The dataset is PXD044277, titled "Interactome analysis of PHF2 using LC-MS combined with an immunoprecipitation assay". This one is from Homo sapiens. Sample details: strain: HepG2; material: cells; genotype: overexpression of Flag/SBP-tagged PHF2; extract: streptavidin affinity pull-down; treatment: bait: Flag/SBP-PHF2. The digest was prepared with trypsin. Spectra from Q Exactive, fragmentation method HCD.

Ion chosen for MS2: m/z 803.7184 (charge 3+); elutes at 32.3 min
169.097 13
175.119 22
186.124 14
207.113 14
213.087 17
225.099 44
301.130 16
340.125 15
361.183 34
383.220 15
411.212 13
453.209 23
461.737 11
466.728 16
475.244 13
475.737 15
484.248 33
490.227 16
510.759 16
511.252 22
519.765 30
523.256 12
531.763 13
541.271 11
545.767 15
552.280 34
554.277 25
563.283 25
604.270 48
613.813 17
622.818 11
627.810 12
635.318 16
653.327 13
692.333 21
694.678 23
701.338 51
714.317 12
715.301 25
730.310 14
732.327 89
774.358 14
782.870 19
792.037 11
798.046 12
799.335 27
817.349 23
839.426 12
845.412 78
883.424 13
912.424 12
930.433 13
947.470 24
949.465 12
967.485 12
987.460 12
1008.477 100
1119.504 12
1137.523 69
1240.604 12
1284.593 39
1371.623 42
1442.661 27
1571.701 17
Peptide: HSDLVTK(cam)EASFEYLQNEGER [75%]; else HSDLVTKE(cam)ASFEYLQNEGER [15%]
Too few site-determining ions to place the modification firmly.
Protein: Acetyl-CoA carboxylase 1 (ACACA, Q13085)
Position in protein: 1429-1448
Protein's organism: Homo sapiens
Measured neutral mass: 2408.133 Da
Peak annotations (first sequence):
y(1)	175.119
b(2)	225.099
b(3)	340.125
y(3)	361.183
b(7)-NH3^2	411.212
b(4)	453.209
b(8)-H2O^2	475.244
b(8)-NH3^2	475.737
b(8)^2	484.248
y(4)	490.227
b(9)-H2O^2	510.759
b(9)-NH3^2	511.252
b(9)^2	519.765
b(5)	552.280
b(10)-H2O^2	554.277
b(10)^2	563.283
y(5)	604.270
b(11)-H2O^2	627.810
b(6)-H2O	635.318
b(6)	653.327
b(12)-H2O^2	692.333
b(12)^2	701.338
y(6)-H2O	714.317
y(6)-NH3	715.301
y(6)	732.327
b(13)-NH3^2	774.358
b(13)^2	782.870
parent-NH3^3	798.046
y(7)	845.412
b(8)	967.485
y(8)	1008.477
y(9)-H2O	1119.504
y(9)	1137.523
y(10)	1284.593
y(11)	1371.623
y(12)	1442.661
y(13)	1571.701